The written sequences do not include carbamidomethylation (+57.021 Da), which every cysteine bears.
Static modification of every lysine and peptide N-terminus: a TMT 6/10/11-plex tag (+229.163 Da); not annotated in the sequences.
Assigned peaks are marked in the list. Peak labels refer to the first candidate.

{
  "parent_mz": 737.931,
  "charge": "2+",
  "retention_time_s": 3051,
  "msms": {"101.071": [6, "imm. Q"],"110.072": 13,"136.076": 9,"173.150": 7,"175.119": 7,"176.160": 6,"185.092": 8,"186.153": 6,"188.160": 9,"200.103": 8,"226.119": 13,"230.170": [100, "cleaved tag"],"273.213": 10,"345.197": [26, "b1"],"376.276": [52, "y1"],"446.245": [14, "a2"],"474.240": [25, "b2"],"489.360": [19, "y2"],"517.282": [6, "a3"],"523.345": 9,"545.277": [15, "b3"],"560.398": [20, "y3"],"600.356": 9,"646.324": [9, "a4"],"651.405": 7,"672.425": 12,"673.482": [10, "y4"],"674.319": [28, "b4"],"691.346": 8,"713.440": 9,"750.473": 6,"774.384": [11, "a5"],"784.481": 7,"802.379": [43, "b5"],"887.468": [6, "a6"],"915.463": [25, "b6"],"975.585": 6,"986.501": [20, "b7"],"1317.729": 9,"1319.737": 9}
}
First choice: DEAEQLALK, probability 50%; alternatively DEAEQIALK, probability 50%
Leucine and isoleucine cannot be told apart here.
Precursor neutral mass: 1473.847 Da

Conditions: The sample originates from Mus musculus. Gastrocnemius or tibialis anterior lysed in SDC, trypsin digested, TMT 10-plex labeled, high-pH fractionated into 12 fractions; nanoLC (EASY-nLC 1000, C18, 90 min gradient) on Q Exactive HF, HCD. Recorded for this sample: material: skeletal muscle. Protein cleavage by trypsin. The instrument was Q Exactive HF.